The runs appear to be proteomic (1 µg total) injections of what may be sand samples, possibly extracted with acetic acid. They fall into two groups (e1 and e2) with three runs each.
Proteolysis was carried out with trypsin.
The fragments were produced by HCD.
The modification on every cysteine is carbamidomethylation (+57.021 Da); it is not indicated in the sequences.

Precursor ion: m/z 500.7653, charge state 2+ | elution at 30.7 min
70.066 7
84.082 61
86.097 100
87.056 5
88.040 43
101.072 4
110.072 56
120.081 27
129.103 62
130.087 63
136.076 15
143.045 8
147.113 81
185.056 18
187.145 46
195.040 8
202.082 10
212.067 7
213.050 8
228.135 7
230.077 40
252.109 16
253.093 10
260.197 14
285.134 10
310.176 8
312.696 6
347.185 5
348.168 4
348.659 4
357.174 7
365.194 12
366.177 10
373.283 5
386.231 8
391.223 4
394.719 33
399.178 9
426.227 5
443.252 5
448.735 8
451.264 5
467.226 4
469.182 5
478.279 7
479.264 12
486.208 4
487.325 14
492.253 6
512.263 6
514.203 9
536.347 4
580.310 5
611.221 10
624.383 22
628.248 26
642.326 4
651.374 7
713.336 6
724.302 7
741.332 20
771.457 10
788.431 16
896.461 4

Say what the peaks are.
y1+ +K (147.113) | y2+ +L (260.197) | y3+ +L (373.283) | y4+ +N (487.325) | y5+ +H (624.383) | y5++ (312.696) | y6+ +F (771.457) | y6++ (386.231) | y7++ +N (443.252) | b2+ +DN (230.077) | b4+ +FH (514.203) | b5+ +N (628.248) | b6+ +L (741.332) | y1-H2O+ (129.103) | y1-NH3+ (130.087) | b2-H2O+ (212.067) | b2-NH3+ (213.050) | b5-NH3+ (611.221) | b6-NH3+ (724.302) | a1+ (88.040) | a2+ (202.082) | a4+ (486.208) | a6+ (713.336) | prec-NH3++ (492.253) | internal-NL (228.135) | internal-HN (252.109) | internal-FH (285.134) | internal-HNL (365.194) | internal-NFH (399.178) | internal-HNLL (478.279) | internal-FHNL (512.263) | immonium K-NH3 (84.082) | immonium L/I (86.097) | immonium N (87.056) | immonium H (110.072) | immonium F (120.081)

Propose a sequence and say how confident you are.
DNFHNLLK 99%

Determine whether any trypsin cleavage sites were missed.
No missed cleavages.

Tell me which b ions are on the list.
b2, b4, b5 and b6.